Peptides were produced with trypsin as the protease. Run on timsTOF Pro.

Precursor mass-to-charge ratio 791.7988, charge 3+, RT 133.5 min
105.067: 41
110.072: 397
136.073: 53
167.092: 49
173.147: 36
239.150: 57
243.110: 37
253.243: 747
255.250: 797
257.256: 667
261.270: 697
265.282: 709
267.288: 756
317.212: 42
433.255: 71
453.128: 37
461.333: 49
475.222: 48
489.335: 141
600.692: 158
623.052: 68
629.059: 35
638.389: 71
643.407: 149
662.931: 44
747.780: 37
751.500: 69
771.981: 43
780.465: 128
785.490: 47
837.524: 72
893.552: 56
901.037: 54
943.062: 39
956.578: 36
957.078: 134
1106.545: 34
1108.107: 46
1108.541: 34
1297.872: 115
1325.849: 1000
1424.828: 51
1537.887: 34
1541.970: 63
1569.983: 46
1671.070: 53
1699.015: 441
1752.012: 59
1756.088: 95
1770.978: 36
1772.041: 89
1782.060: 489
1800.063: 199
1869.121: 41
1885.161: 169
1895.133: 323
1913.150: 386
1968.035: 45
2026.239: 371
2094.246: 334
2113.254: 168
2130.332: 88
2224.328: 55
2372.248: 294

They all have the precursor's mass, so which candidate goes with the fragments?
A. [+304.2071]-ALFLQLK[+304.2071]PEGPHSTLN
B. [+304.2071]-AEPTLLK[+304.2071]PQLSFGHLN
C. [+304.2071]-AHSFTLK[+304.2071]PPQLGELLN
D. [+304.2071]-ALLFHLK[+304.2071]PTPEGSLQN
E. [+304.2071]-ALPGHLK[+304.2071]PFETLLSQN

Answer: E
Matched b and y ions by option: 1 for A, 2 for B, 0 for C, 4 for D and 13 for E.

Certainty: almost certain, 99%
Peaks accounted for: H immonium 110.072, y2-H2O 243.110, b2 489.335, b4 643.407, b5 780.465, b9²⁺ 785.490, int PGHLK[+304.2071] 837.524, b6 893.552, b12²⁺ 957.078, b7 1325.849, a9 1541.970, b9 1569.983, b10 1699.015, y13-NH3 1770.978, b11-H2O 1782.060, b11 1800.063, a12 1885.161, b12-H2O 1895.133, b12 1913.150, b13 2026.239, b14 2113.254